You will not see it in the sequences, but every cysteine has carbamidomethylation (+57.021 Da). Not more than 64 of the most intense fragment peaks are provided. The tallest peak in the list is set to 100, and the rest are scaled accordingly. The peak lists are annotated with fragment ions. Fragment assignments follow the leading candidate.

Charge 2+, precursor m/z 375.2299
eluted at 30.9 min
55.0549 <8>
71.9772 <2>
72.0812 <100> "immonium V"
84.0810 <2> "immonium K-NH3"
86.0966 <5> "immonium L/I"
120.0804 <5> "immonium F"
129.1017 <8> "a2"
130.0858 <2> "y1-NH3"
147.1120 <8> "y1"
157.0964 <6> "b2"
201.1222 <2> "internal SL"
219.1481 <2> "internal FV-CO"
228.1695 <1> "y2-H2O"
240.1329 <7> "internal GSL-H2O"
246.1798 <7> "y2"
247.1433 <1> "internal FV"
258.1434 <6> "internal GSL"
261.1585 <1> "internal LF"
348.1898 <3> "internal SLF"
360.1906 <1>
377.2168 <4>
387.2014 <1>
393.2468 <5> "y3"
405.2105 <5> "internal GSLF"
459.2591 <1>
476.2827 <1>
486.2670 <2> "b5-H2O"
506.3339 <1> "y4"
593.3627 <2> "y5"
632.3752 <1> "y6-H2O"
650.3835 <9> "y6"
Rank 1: VGSLFVK 99%
Modifications: none
Elemental formula: C36H60N8O9
Calculated monoisotopic mass: 748.4483 Da
Precursor mass error: -4.1 ppm
Share of listed intensity explained: 91%
From protein: CBS domain-containing protein (NITMOv2_1735, A0A0K2GB32)
Location: 34-40
Protein's organism: Nitrospira moscoviensis
Measured neutral mass: 748.445 Da

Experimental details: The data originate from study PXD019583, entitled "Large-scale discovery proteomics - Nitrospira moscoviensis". The biological source of the sample is Nitrospira moscoviensis. Sample conditions: run type: fraction series; strain: M-1; genome: NZ_CP011801.1; material: cells; medium: NOB mineral salts medium with nitrite; setting: membrane bioreactor, steady state; extract: soluble protein fraction, high pH reversed-phase fractionated; fraction: high pH fraction 6. Proteins were cut into peptides with trypsin. Spectrometer: Q Exactive.